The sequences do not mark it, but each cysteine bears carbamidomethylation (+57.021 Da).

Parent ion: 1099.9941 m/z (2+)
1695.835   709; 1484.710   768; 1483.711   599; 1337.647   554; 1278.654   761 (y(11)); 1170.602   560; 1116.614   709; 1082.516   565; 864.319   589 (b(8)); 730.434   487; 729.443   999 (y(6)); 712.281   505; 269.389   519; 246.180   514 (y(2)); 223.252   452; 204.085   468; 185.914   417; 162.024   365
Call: SGMNDPDFGYSQGNPCILVK [60%] or something unlisted [40%]

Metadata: Taxonomy: Homo sapiens. Sample conditions: material: retinal pigment epithelium, organelle-enriched fraction; clinical group: early AMD (Minnesota Grading System stage 2). enzyme=trypsin. Tandem mass spectra were obtained on Orbitrap Fusion Lumos.